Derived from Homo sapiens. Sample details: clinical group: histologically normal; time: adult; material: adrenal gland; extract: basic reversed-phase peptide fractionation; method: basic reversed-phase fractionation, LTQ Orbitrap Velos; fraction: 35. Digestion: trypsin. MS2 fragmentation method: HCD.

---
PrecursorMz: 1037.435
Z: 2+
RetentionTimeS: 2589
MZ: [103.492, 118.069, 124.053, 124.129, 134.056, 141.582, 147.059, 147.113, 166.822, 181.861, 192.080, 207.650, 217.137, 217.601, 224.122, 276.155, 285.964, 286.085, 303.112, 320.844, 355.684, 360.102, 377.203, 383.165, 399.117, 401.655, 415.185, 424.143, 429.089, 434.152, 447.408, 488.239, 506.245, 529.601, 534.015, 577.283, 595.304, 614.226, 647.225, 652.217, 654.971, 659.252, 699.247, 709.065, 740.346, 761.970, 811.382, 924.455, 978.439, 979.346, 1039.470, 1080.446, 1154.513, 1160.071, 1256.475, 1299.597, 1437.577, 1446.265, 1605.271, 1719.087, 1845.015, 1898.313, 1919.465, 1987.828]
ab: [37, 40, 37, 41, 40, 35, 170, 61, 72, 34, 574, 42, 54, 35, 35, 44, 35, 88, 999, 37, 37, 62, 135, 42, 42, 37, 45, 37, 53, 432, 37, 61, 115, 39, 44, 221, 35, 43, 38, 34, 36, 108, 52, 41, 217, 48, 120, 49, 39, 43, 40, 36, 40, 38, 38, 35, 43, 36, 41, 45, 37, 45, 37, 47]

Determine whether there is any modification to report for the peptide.
Yes, this peptide has carbamylation on the N-terminus.

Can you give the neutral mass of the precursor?
From (m/z − 1.00728) × 2 we get 2072.855 Da.

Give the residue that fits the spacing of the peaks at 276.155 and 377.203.
The residue mass of threonine (T) is 101.048, which matches the gap of 101.048.

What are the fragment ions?
147.113  y1
276.155  y2
377.203  y3
506.245  y4
577.283  y5
740.346  y6
811.382  y7
1154.513  y10
303.112  b2
434.152  b3
488.239  y4-H2O
286.085  b2-NH3
659.252  b5-NH3
147.059  a1
360.102  int. DED
415.185  int. DDLA

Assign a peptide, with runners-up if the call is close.
[Carbamyl]-MQMLEDEDDLAYAETEK (0.99)

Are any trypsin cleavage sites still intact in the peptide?
None.

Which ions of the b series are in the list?
b2 and b3.

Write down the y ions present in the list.
y1, y2, y3, y4, y5, y6, y7 and y10.

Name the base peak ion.
The ion at m/z 303.112 is b2, corresponding to the first 2 residues (MQ), charge 1+.